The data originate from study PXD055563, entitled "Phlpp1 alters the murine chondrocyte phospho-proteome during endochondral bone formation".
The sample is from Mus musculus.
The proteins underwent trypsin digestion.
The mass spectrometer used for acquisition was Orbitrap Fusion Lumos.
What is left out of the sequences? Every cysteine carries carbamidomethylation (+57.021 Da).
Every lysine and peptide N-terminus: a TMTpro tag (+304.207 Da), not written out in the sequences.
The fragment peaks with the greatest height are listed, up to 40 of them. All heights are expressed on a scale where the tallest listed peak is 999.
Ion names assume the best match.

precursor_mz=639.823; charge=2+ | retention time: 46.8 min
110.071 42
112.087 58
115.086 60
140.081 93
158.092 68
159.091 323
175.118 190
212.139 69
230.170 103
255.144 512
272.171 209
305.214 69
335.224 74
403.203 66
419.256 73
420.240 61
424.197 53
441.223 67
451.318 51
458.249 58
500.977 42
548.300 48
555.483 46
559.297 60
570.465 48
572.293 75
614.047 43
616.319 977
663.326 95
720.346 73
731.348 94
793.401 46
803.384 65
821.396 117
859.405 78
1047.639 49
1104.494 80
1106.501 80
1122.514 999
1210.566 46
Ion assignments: y1 +R (175.118), y2 +P (272.171), y3 +W (458.249), y4 +T (559.297), y5 +G (616.319), y6 +D (731.348), b1 +N (419.256), b2 +E (548.300), b3 +D (663.326), b4 +G (720.346), b5 +T (821.396), y1-NH3 (158.092), y2-NH3 (255.144), y3-NH3 (441.223), b5-H2O (803.384), a5 (793.401), imm R-NH3 (112.087), imm W (159.091), cleaved tag (305.214)
Top hit: NEDGTWPR
Reliability: 99%
PTMs: only the fixed ones; Chemical formula: C49[13C]7H84N14[15N]2O18; Matched intensity: 59%; Cleavages seen: 7 of 7; Observed mass: 1277.631 Da; Order taken from the database: none